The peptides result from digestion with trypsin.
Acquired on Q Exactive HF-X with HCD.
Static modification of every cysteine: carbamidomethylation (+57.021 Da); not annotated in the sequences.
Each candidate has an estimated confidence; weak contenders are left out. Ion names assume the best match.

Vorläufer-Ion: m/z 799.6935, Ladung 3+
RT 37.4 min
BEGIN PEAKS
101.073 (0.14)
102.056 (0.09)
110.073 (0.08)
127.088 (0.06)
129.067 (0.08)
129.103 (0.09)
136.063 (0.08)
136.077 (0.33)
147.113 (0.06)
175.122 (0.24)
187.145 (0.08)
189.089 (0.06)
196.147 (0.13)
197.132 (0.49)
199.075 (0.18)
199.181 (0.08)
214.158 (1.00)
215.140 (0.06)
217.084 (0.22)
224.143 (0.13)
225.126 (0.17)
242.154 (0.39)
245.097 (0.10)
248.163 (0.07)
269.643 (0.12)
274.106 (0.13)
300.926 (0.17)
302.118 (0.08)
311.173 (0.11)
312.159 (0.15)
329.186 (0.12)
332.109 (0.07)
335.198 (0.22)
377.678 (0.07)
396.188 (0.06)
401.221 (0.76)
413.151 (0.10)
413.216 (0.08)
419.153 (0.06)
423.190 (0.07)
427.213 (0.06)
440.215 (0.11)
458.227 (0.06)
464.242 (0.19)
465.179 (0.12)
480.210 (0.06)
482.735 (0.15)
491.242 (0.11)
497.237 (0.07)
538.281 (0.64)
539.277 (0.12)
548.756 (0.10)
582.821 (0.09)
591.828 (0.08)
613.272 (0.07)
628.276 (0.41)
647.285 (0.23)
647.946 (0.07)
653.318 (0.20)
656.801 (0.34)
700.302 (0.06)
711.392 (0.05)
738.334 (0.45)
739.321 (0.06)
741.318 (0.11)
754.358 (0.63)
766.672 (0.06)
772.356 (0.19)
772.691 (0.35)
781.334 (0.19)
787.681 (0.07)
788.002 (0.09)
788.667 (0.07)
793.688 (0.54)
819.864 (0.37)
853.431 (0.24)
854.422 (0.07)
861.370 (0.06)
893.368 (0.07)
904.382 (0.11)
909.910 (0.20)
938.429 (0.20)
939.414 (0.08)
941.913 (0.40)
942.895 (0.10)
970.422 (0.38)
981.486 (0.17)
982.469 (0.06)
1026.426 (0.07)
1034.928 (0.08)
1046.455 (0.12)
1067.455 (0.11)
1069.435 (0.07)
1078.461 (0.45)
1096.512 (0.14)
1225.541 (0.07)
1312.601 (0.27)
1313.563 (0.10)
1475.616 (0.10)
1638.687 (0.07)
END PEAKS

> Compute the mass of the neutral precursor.
Neutral mass: 2396.059 Da; formula: (m/z − 1.00728) × 3.

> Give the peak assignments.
[(101.073, "a(1)"), (102.056, "Imm-E"), (110.073, "Imm-H"), (136.077, "Imm-Y"), (175.122, "y(1)"), (189.089, "int(SE-CO)"), (199.075, "int(SE-H2O)"), (214.158, "a(2)"), (217.084, "int(SE)"), (224.143, "b(2)-H2O"), (225.126, "b(2)-NH3"), (242.154, "b(2)"), (245.097, "int(PM(+15.99))"), (269.643, "y(4)²⁺"), (274.106, "int(SEG)"), (311.173, "b(3)-H2O"), (312.159, "b(3)-NH3"), (329.186, "b(3)"), (377.678, "y(6)²⁺"), (401.221, "y(3)"), (427.213, "y(7)²⁺"), (440.215, "b(4)-H2O"), (458.227, "b(4)"), (482.735, "y(8)-NH3²⁺"), (491.242, "y(8)²⁺"), (497.237, "b(5)-H2O"), (538.281, "y(4)"), (548.756, "y(9)²⁺"), (613.272, "y(10)²⁺"), (653.318, "y(5)"), (656.801, "y(11)²⁺"), (738.334, "y(12)²⁺"), (741.318, "b(7)-H2O"), (754.358, "y(6)"), (793.688, "prec-H2O³⁺"), (819.864, "y(13)²⁺"), (853.431, "y(7)"), (893.368, "y(14)²⁺"), (904.382, "b(8)-H2O"), (909.910, "y(15)-CH4SO²⁺"), (941.913, "y(15)²⁺"), (970.422, "y(16)²⁺"), (981.486, "y(8)"), (1026.426, "y(17)-NH3²⁺"), (1034.928, "y(17)²⁺"), (1046.455, "y(18)-CH4SO²⁺"), (1067.455, "b(9)-H2O"), (1069.435, "y(18)-H2O²⁺"), (1078.461, "y(18)²⁺"), (1096.512, "y(9)"), (1225.541, "y(10)"), (1312.601, "y(11)"), (1638.687, "y(13)")]

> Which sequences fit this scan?
QLSEGPM(+15.99)YYSEDQVTDHPER (prob. 99%)

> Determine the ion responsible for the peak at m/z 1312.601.
Ion: y(11). m/z: 1312.601. Corresponds to the last 11 residues (SEDQVTDHPER), charge 1+.

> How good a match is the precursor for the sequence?
Error +15.0 ppm vs. calculated m/z 799.6815.